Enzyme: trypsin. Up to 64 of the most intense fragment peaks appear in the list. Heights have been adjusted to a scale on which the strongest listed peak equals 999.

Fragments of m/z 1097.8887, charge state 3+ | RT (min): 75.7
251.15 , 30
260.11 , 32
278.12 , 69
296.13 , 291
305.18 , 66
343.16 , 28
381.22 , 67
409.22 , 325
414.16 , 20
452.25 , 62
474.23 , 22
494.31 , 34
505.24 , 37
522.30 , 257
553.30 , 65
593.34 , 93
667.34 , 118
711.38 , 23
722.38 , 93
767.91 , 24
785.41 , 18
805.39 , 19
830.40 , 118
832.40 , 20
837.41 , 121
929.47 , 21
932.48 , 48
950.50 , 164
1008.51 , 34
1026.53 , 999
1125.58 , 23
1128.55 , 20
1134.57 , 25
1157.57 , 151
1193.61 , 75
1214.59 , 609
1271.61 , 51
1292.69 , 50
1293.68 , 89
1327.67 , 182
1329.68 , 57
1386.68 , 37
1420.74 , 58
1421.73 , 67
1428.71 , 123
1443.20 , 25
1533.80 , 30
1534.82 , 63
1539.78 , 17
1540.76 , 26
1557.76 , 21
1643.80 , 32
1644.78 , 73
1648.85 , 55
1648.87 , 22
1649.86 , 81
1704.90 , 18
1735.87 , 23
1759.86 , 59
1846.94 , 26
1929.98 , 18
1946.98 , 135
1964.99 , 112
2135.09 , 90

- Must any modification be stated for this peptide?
  None.

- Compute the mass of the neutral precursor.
  Taking the proton mass 1.00728 off the m/z and then multiplying by 3 gives 3290.644 Da.

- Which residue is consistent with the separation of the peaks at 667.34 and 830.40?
  The distance between the peaks is 163.06, which fits the residue mass of tyrosine (Y), 163.06.

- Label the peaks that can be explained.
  {"305.18": "y3 +TGK", "452.25": "y4 +F", "553.30": "y5 +T", "667.34": "y6 +N", "830.40": "y7 +Y", "929.47": "y8 +V", "1026.53": "y9 +P", "1157.57": "y10 +M", "1214.59": "y11 +G", "1327.67": "y12 +L", "1428.71": "y13 +T", "1643.80": "y15 +SQ", "296.13": "b3 +ASH", "409.22": "b4 +L", "522.30": "b5 +I", "593.34": "b6 +A", "722.38": "b7 +E", "837.41": "b8 +D", "950.50": "b9 +L", "1193.61": "b11 +KD", "1292.69": "b12 +V", "1420.74": "b13 +Q", "1533.80": "b14 +I", "1648.85": "b15 +D", "1735.87": "b16 +S", "932.48": "b17 2+ +Q", "1964.99": "b18 +T", "2135.09": "b20 +LG", "1008.51": "y9-H2O", "278.12": "b3-H2O", "1846.94": "b17-NH3", "1946.98": "b18-H2O", "381.22": "a4", "494.31": "a5", "251.15": "int(HL)", "343.16": "int(DVQ)", "474.23": "int(PVYN)", "1649.86": "b15 M+1"}

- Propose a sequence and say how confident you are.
  ASHLIAEDLKDVQIDSQTLGMPVYNTFTGK (near certain)

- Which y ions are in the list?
  y3, y4, y5, y6, y7, y8, y9, y10, y11, y12, y13 and y15.

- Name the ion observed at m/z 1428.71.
  The ion y13 accounts for m/z 1428.71: the last 13 residues (TLGMPVYNTFTGK), charge 1+.